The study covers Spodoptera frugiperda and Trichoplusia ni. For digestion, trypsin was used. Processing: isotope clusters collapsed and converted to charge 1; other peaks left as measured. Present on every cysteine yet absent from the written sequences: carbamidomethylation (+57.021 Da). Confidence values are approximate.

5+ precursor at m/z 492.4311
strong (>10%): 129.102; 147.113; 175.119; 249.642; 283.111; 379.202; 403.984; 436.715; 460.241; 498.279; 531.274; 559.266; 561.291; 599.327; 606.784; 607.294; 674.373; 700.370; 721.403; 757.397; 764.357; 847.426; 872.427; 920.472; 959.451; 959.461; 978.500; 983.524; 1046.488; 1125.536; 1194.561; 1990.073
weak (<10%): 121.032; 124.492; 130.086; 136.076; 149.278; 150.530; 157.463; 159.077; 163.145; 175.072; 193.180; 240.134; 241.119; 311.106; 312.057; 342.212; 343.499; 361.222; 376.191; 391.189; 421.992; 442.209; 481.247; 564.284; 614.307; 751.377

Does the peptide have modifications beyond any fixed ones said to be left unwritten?
Yes, the following: oxidation on M10.

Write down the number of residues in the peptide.
23 residues long.

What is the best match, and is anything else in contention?
KENLEHLGGM(+15.99)SEASSDGTTHSVR (prob. 99%)

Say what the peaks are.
{"159.08": "internal-AS", "175.07": "internal-SS", "175.12": "y1", "240.13": "b2-18", "241.12": "b2-17", "249.64": "y4^2", "361.22": "y3", "376.19": "b6^2", "379.20": "y7^2", "436.72": "y8^2", "481.25": "y4-17", "498.28": "y4", "559.27": "y11^2", "599.33": "y5", "606.78": "b11^2", "700.37": "y6", "751.38": "b6", "757.40": "y7", "847.43": "b7-17", "872.43": "y8", "959.45": "y9", "978.50": "b9", "1046.49": "y10", "1125.54": "b10", "1194.56": "b11-18"}